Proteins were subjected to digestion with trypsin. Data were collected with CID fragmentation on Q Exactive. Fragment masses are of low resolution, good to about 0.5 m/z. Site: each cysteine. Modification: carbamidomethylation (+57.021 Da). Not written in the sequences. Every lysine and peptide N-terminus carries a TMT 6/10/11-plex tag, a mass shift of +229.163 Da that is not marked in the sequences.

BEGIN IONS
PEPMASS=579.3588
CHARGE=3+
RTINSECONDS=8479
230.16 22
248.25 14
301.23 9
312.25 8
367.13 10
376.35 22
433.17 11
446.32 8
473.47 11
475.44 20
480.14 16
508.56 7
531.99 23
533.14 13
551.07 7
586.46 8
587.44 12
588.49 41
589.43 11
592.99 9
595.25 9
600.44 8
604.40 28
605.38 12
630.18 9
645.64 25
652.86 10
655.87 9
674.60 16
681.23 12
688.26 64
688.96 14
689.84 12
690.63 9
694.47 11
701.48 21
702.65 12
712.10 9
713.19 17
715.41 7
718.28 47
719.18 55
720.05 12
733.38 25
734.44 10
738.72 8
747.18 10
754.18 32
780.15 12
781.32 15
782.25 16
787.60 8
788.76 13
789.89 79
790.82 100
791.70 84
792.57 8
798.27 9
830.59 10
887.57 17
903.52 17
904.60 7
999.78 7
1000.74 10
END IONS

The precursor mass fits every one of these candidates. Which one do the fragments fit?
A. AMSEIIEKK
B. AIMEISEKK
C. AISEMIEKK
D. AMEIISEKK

Answer: D (AMEIISEKK). Matches among the b and y ions: 7 for A, 10 for B, 7 for C and 12 for D.

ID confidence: 0.99
Explained peaks: {"376.35": "y1+", "475.44": "y4++", "531.99": "y5++", "588.49": "y6++", "652.86": "y7++", "718.28": "y8++", "301.23": "b1+", "674.60": "b4+", "787.60": "b5+", "681.23": "b8++"}